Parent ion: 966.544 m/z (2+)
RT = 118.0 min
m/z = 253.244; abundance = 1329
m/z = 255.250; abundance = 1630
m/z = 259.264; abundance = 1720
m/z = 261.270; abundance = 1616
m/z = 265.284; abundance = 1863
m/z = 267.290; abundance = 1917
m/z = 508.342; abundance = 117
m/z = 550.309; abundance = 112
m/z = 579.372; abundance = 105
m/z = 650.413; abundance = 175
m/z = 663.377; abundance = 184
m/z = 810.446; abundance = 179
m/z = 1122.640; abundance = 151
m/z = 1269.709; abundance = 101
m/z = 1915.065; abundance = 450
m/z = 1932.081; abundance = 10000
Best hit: (tmtpro)-NMLFSGTNIAAGK(tmtpro) - fairly confident
Elemental formula: C73[13C]14H144N18[15N]4O24S | Monoisotopic mass: 1931.0796 Da | Share of listed intensity explained: 51% | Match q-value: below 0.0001 | Observed mass: 1931.073 Da | Order taken from the database: N1-L3, S5-I9, G12-K13
Fragment assignments:
508.342  y_2
579.372  y_3
650.413  y_4
663.377  b_3
810.446  b_4
1122.640  y_9
1269.709  y_10
1932.081  precursor

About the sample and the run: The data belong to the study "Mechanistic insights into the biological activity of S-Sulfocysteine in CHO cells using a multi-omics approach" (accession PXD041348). Derived from Cricetulus griseus. Conditions of this sample: run type: fraction series; strain: CHO-K1 GS; material: cells; extract: tryptic peptides, high pH reversed-phase fraction; fraction: fraction 4. Proteins were digested with trypsin. The instrument was timsTOF Pro.